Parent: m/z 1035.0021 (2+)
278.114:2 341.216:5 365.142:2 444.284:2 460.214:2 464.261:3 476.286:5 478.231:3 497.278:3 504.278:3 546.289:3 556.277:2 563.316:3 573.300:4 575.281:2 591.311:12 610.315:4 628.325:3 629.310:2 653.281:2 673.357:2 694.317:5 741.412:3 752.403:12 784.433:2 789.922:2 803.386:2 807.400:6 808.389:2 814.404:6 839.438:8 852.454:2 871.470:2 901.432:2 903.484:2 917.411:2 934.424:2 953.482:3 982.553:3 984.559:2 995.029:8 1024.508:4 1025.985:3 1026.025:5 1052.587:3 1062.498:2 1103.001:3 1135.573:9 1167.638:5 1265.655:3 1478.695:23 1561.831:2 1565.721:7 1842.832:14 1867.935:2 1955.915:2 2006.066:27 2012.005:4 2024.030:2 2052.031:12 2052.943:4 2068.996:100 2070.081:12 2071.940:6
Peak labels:
| m/z | ion |
|---|---|
| 464.261 | y4+ |
| 694.317 | y6+ +DD |
| 807.400 | y7+ +I |
| 1135.573 | y11+ |
| 1478.695 | y14+ +PDM |
| 1565.721 | y15+ +S |
| 1842.832 | y17+ +NY |
| 1955.915 | y18+ +L |
| 341.216 | b3+ +ILN |
| 504.278 | b4+ +Y |
| 591.311 | b5+ +S |
| 803.386 | b7+ +PD |
| 934.424 | b8+ +M |
| 1062.498 | b10+ +GA |
| 573.300 | b5-H2O+ |
| 917.411 | b8-NH3+ |
| 476.286 | a4+ |
| 563.316 | a5+ |
| 1025.985 | precursor-H2O++ |
| 2068.996 | precursor+ |
| 365.142 | int(NYS) |
| 478.231 | int(LNYS) |
Leading candidate: ILNYSPDMGASLIDDAFAR (confident, 99%)
Modified residues: none | Monoisotopic mass: 2067.9935 Da | Precursor error: -1.9 ppm | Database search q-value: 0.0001 | Precursor neutral mass: 2067.990 Da | Residues the ladder does not order: P6-D7, G9-A10, S11-L12, A16-R19

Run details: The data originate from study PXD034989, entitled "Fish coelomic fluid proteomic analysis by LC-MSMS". Digestion enzyme: trypsin. Measurements were performed with timsTOF Pro as the instrument.